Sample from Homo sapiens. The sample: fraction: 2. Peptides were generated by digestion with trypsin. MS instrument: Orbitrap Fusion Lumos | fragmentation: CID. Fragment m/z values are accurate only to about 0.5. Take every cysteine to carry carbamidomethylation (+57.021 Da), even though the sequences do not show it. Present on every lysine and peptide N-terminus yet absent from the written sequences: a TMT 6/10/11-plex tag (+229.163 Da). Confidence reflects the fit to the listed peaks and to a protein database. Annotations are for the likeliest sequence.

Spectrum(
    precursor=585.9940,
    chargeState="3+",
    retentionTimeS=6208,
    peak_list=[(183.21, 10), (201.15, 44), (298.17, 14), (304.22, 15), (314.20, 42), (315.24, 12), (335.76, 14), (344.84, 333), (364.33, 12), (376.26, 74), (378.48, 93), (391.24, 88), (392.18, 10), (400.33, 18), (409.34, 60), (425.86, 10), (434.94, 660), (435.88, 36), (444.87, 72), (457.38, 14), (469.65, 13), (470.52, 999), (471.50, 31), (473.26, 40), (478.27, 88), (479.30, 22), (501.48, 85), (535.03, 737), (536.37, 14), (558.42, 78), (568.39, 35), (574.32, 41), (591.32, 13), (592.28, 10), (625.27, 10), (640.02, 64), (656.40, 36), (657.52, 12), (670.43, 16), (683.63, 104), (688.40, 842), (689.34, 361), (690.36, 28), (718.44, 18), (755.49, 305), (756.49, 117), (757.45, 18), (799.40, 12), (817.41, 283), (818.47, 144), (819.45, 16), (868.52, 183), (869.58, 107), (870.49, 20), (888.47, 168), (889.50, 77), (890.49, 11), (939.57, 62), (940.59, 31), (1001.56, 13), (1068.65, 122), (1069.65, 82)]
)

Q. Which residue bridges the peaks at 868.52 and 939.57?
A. The step is 71.05; alanine (A) has residue mass 71.04 and matches it.

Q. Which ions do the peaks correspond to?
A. y3 391.24, y4 478.27, y6 688.40, y6(2+) 344.84, y7 817.41, y7(2+) 409.34, y8 888.47, y8(2+) 444.87, y9 1001.56, y9(2+) 501.48, b4 656.40, b5 755.49, b5(2+) 378.48, b6 868.52, b6(2+) 434.94, b7 939.57, b7(2+) 470.52, b8 1068.65, b8(2+) 535.03, b10(2+) 640.02, b11(2+) 683.63, y3+i 392.18, y4+i 479.30, b4+i 657.52, y6+i 689.34, b5+i 756.49, y7+i 818.47, b6+i 869.58, y8+i 889.50, b7+i 940.59, b8+i 1069.65

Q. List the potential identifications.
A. TLPDVLAEPLSSER
Estimated confidence: 99%

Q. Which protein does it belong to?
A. Cobalamin trafficking protein CblD (MMADHC, Q9H3L0), residues 98 to 111.

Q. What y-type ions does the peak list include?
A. y3, y4, y6, y7, y8 and y9.